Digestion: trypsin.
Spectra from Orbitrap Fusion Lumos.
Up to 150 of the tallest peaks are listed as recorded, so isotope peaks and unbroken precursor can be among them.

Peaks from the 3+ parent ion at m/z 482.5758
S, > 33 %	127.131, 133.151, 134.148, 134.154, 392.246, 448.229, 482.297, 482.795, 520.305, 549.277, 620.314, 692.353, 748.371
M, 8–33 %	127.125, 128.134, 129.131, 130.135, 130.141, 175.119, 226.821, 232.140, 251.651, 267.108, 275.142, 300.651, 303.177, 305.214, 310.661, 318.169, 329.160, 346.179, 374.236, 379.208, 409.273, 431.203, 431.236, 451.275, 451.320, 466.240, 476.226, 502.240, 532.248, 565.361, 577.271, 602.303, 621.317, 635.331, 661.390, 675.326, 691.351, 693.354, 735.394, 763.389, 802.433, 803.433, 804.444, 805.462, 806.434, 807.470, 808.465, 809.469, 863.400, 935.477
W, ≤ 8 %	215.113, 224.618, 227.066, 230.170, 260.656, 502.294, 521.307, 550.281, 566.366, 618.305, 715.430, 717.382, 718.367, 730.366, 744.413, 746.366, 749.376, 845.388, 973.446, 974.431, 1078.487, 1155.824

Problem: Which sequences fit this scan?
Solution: {"[TMTpro]-SQNGAAM[Oxidation]SFGR": "99%"}

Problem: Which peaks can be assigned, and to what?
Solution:
| m/z | ion |
|---|---|
| 127.125 | reporter |
| 127.131 | reporter |
| 128.134 | reporter |
| 129.131 | reporter |
| 130.135 | reporter |
| 130.141 | reporter |
| 133.151 | reporter |
| 134.148 | reporter |
| 134.154 | reporter |
| 175.119 | y1 |
| 215.113 | y2-NH3 |
| 224.618 | y4-H2O(2+) |
| 232.140 | y2 |
| 305.214 | whole tag |
| 379.208 | y3 |
| 392.246 | b1 |
| 448.229 | y4-H2O |
| 466.240 | y4 |
| 502.294 | b2-H2O |
| 520.305 | b2 |
| 521.307 | b2+i |
| 549.277 | y5-CH4SO |
| 550.281 | y5-CH4SO+i |
| 620.314 | y6-CH4SO |
| 621.317 | y6-CH4SO+i |
| 691.351 | y7-CH4SO |
| 748.371 | y8-CH4SO |
| 749.376 | y8-CH4SO+i |